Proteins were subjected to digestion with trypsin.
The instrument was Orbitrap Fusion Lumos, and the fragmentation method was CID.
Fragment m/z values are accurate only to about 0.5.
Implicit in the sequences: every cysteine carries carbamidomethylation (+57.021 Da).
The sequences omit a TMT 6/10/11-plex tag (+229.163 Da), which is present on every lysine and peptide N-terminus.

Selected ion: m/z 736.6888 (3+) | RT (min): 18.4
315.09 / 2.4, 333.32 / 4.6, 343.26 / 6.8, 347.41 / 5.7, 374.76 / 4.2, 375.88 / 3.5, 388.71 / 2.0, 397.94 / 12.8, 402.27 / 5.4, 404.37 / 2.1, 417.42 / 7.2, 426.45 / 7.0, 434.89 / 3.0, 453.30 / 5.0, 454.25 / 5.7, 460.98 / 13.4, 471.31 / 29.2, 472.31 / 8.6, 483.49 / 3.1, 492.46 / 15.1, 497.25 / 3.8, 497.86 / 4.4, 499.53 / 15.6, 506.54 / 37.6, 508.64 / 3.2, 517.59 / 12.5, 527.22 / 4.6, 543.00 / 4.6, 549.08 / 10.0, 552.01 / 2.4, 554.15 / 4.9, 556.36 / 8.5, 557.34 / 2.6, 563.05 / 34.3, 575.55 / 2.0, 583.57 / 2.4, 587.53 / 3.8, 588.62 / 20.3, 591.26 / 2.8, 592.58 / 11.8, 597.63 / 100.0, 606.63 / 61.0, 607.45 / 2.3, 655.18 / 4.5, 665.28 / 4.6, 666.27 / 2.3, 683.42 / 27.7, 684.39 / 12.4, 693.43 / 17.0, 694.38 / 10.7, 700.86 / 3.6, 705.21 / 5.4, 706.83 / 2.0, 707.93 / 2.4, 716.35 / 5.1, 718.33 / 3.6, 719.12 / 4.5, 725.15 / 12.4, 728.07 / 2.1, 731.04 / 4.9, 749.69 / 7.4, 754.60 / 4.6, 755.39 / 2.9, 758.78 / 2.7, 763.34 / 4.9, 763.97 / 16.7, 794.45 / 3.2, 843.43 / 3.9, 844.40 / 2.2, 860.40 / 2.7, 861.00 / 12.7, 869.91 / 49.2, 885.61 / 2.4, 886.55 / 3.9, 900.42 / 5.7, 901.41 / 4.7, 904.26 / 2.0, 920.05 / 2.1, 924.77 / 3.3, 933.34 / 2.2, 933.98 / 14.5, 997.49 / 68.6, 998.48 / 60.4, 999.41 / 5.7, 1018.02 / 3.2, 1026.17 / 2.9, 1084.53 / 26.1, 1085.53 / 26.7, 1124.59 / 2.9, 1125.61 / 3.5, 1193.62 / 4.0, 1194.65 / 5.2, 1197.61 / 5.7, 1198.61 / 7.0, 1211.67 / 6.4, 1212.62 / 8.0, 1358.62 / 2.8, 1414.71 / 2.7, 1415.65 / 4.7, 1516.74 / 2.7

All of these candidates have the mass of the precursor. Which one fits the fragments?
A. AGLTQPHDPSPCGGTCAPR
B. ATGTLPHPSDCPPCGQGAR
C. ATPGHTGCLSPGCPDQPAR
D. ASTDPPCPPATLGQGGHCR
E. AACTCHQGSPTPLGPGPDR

C
The counts of b and y ions that match are 7 for A, 5 for B, 29 for C, 4 for D and 6 for E.

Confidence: 0.99
Assignments: 343.26 (y3), 471.31 (y4), 683.42 (y6), 843.43 (y7), 900.42 (y8), 997.49 (y9), 499.53 (y9(2+)), 1084.53 (y10), 1197.61 (y11), 1414.71 (y13), 707.93 (y13(2+)), 402.27 (b2), 556.36 (b4), 693.43 (b5), 794.45 (b6), 397.94 (b6(2+)), 506.54 (b8(2+)), 1124.59 (b9), 563.05 (b9(2+)), 1211.67 (b10), 606.63 (b10(2+)), 453.30 (y4-H2O), 454.25 (y4-NH3), 1193.62 (b10-H2O), 472.31 (y4 iso1), 557.34 (b4 iso1), 684.39 (y6 iso1), 844.40 (y7 iso1)